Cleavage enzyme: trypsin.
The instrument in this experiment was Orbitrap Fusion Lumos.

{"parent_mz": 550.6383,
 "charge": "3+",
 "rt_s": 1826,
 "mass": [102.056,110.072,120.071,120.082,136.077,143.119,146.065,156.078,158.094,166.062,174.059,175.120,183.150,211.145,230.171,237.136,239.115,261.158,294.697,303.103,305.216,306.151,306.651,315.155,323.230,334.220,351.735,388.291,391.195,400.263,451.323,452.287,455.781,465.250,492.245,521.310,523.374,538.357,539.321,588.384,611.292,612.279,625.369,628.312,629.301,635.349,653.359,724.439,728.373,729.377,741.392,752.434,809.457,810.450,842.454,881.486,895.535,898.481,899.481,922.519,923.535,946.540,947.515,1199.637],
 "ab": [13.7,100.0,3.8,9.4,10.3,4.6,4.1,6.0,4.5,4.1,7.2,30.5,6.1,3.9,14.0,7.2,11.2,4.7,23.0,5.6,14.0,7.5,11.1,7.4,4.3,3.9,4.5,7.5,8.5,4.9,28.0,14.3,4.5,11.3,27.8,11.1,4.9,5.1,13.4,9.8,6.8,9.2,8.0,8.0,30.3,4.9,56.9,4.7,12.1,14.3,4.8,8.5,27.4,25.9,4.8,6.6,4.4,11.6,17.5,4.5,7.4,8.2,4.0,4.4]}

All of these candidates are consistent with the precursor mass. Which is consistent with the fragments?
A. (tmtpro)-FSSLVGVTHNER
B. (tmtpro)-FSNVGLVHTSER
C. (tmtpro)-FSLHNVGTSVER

Chosen: B ((tmtpro)-FSNVGLVHTSER). Compare the matched b and y ions: 4 for A, 13 for B and 3 for C.

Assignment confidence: 99%
Peak labels:
m/z 102.056: imm. E
m/z 110.072: imm. H
m/z 120.082: imm. F
m/z 158.094: y1-NH3
m/z 175.120: y1
m/z 237.136: int VH
m/z 239.115: int HT
m/z 305.216: cleaved tag
m/z 306.151: y5-H2O++
m/z 315.155: y5++
m/z 391.195: y3
m/z 452.287: b1
m/z 492.245: y4
m/z 521.310: b2-H2O
m/z 539.321: b2
m/z 611.292: y5-H2O
m/z 612.279: y5-NH3
m/z 625.369: a3
m/z 629.301: y5
m/z 635.349: b3-H2O
m/z 653.359: b3
m/z 724.439: a4
m/z 728.373: y6
m/z 752.434: b4
m/z 809.457: b5
m/z 898.481: y8
m/z 922.519: b6